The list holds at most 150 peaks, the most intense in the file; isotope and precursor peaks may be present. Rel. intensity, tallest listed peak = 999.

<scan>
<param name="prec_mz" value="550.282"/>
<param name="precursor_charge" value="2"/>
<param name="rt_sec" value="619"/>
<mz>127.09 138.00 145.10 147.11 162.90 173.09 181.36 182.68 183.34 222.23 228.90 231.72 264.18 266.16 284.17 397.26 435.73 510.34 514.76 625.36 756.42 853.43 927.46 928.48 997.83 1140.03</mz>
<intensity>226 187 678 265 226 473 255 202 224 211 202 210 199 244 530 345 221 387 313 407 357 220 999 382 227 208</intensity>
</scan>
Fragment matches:
147.11  y1
284.17  y2
397.26  y3
510.34  y4
625.36  y5
756.42  y6
435.73  y7++
927.46  y8
514.76  y9++
173.09  b2
266.16  y2-H2O
853.43  y7-NH3
145.10  a2
Best hit: ATGNMDIIHK
Est. probability: 99%
Elemental formula: C46H78N14O15S
Matched intensity: 65%
Bonds covered: 9 of 9
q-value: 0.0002
Protein's organism: Eubacterium maltosivorans
Precursor neutral mass: 1098.549 Da
Order not fixed by the main ion series: none

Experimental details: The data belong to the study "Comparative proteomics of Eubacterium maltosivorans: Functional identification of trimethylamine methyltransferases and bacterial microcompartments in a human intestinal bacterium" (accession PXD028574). organism=Eubacterium maltosivorans. The sample: material: cells; medium: basal medium with 2.5 g/L peptone and 2.5 g/L yeast extract; time: late exponential phase. Proteins were subjected to digestion with trypsin. Acquisition: HCD on Orbitrap Exploris 480.